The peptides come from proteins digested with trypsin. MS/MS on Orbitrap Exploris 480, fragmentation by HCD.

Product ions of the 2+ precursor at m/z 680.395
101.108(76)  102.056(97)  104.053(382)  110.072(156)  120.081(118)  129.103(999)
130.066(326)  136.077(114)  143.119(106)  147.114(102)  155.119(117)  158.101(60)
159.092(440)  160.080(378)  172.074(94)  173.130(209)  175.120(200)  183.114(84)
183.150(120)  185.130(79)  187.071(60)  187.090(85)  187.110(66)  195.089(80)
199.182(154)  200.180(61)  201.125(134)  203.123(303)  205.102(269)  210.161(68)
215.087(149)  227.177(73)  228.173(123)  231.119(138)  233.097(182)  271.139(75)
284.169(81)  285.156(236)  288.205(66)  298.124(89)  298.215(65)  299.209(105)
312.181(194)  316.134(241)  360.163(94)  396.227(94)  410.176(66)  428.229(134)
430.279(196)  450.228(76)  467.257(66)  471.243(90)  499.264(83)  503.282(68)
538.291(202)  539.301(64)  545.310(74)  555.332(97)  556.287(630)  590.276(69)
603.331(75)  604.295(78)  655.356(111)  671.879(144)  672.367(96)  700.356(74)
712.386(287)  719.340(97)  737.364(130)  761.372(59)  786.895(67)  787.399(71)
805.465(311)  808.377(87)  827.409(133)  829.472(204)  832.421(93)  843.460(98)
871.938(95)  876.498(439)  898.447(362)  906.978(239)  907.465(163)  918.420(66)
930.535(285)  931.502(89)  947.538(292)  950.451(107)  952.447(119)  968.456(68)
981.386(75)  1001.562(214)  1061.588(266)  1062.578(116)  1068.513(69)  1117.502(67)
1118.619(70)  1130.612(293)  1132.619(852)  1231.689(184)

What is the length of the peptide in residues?
Number of residues: 13.

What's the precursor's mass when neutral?
With 1.00728 as the proton mass, (m/z − 1.00728) × 2 = 1358.775 Da.

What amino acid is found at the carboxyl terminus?
The residue is arginine (R).

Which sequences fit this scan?
- KVANAAFLDALAR (99%)

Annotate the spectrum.
m/z 101.108: a1
m/z 120.081: imm(F)
m/z 175.120: y1
m/z 200.180: a2
m/z 210.161: b2-H2O
m/z 228.173: b2
m/z 285.156: int. VAN
m/z 299.209: b3
m/z 396.227: b4-NH3
m/z 430.279: y4
m/z 545.310: y5
m/z 555.332: b6
m/z 671.879: p-NH3^2+
m/z 805.465: y7
m/z 876.498: y8
m/z 947.538: y9
m/z 1001.562: b10
m/z 1061.588: y10
m/z 1132.619: y11
m/z 1231.689: y12

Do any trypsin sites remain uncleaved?
1 found, after K1.

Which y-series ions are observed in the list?
y1, y4, y5, y7, y8, y9, y10, y11 and y12.